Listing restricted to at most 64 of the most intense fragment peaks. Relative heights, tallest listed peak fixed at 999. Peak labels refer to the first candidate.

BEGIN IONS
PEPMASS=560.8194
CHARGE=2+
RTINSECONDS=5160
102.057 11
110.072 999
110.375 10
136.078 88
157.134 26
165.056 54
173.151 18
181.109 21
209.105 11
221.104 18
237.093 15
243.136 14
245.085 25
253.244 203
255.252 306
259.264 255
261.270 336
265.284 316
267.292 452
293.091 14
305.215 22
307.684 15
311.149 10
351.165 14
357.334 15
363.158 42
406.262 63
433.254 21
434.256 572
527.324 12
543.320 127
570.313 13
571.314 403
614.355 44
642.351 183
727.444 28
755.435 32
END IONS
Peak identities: b1 +(tmtpro)-E 434.256; b2 +H 571.314; b3 +A 642.351; b4 +L 755.435; a1 406.262; a2 543.320; a3 614.355; a4 727.444; int(HA-CO) 181.109; int(HA) 209.105; imm H 110.072; imm Y 136.078; whole tag 305.215
Sequence: (tmtpro)-EHALLAY
Probability: 0.75
Neutral mass: 1119.624 Da

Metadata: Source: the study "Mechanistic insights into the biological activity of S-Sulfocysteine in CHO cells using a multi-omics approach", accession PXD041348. Species of origin: Cricetulus griseus. Sample details: run type: fraction series; strain: CHO-K1 GS; material: cells; extract: tryptic peptides, high pH reversed-phase fraction; fraction: fraction 2. Digestion of the proteins employed trypsin. Acquisition was done on timsTOF Pro.